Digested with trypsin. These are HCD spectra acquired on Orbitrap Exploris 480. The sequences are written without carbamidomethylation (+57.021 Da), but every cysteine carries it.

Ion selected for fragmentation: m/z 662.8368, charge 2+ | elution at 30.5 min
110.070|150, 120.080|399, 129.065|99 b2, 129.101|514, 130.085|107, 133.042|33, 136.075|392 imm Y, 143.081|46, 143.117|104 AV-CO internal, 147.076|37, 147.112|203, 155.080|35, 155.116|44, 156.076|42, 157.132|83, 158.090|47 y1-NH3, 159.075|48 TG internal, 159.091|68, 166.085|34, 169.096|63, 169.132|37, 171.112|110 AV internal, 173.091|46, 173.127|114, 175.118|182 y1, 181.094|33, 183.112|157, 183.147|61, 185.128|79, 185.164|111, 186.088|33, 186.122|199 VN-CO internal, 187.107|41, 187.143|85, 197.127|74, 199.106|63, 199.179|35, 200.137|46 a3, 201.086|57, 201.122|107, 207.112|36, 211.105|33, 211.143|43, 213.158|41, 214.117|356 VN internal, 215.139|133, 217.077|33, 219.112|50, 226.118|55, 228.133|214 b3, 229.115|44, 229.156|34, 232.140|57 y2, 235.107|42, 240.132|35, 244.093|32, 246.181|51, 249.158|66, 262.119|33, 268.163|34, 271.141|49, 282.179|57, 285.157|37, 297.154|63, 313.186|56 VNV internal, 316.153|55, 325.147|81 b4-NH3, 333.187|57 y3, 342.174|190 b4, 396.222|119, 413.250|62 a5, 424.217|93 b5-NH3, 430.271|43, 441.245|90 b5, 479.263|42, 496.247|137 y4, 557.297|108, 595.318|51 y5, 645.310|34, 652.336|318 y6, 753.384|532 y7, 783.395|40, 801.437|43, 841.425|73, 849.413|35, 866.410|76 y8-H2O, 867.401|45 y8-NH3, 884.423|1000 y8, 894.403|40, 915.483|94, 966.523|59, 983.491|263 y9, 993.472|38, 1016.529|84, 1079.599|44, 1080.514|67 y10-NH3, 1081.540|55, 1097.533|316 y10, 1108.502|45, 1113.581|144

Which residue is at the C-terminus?
Residue: arginine (R).

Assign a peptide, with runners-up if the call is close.
GAVNVMTGVYTGR
ID confidence: 99%

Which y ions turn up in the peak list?
y1, y2, y3, y4, y5, y6, y7, y8, y9 and y10.

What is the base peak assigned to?
At m/z 884.423: y8, corresponding to the last 8 residues (MTGVYTGR), charge 1+.

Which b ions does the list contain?
b2, b3, b4 and b5.